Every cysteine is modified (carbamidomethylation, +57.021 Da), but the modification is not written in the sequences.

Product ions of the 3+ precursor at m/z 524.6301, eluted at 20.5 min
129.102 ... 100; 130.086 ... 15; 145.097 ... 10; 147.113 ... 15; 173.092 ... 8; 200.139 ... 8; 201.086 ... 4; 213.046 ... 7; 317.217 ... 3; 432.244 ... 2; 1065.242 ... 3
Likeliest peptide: AKTAEAQNKVVDAVK
Confidence in the match: fairly high, 90%
Elemental formula: C67H118N20O23
Calculated mass: 1570.8679 Da
Error: +0.4 ppm
Share of listed intensity explained: 82%
Bonds covered: 4 of 14
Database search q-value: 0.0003
Measured neutral mass: 1570.868 Da
Order taken from the database: A1-K2, T3-V11, A13-V14
Marked peaks: y1-H2O at 129.102, y1-NH3 at 130.086, y1 at 147.113, b2 at 200.139, y3 at 317.217, y4 at 432.244

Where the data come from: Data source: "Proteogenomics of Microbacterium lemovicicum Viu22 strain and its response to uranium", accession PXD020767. The sample under study is from Microbacterium sp. LEw-1055. Recorded for this sample: strain: Viu22. Protease: trypsin. The instrument was Q Exactive HF.